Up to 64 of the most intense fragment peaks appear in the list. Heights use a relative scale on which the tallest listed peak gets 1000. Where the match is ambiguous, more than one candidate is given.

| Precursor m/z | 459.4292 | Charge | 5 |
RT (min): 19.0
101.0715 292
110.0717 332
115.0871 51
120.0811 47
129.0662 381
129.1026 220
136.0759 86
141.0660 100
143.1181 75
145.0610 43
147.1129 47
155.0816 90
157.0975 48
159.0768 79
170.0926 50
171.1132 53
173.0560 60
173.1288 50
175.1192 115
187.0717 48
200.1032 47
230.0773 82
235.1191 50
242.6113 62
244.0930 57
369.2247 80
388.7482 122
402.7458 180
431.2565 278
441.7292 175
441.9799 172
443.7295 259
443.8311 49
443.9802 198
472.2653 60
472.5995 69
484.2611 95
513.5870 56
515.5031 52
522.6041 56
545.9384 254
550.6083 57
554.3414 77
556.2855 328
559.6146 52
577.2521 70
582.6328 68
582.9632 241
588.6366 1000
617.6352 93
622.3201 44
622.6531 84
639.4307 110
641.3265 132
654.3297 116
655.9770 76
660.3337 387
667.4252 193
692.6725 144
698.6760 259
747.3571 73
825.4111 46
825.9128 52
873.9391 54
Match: AGADGGTPTDRYNSYNRPRPK, probability 99%
Chemical formula: C96H149N33O33; Monoisotopic mass: 2292.0996 Da; Bonds covered: 10 of 20; Protein: Zinc finger CCCH domain-containing protein 4 (ZC3H4, Q9UPT8); Protein positions: 1204-1224; Taxon: Homo sapiens; Observed mass: 2292.110 Da; Stretches of unproven order: A1-G2, R11-P20
Annotated peaks:
- y14 3+, 588.6366
- y17 3+, 660.3337
- b2, 129.0662
- y13 3+, 556.2855
- a2, 101.0715
- y18 3+, 698.6760
- y1-H2O, 129.1026
- y16 3+, 641.3265
- y11 3+, 484.2611
- immonium Y, 136.0759
- y15 3+ isotope, 622.6531
- internal DGG, 230.0773
- internal GAD, 244.0930
- y12 3+, 522.6041
- y14-NH3 2+, 873.9391
- y13-NH3 2+ isotope, 825.9128
- y1, 147.1129
- b3, 200.1032
- y13-NH3 2+, 825.4111
- y15 3+, 622.3201

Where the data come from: Source organism: Homo sapiens. The sample: strain: HEK293; material: cells; fraction: 03. The protease here was trypsin. The fragments were produced by HCD.